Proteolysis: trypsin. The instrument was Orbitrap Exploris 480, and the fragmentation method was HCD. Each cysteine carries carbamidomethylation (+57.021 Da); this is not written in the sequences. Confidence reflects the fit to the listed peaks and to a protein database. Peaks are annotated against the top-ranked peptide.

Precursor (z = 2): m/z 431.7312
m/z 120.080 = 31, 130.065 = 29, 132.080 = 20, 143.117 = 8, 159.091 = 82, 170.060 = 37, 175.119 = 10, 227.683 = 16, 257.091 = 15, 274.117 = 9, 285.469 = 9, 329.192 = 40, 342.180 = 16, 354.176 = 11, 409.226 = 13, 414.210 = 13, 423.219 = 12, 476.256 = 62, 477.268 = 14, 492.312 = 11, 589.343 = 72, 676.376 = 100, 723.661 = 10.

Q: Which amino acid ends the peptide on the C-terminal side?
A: The residue is arginine (R).

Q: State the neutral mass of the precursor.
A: 861.448 Da, from (m/z − 1.00728) × 2.

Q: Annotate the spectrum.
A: 175.119 = y1 +R; 329.192 = y3 +GP; 476.256 = y4 +F; 589.343 = y5 +L; 676.376 = y6 +S; 274.117 = b2 +WS; 423.219 = precursor-17^2+; 120.080 = immonium F; 159.091 = immonium W

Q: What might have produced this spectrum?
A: WSLFGPR
Certainty: confident

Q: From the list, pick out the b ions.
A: b2.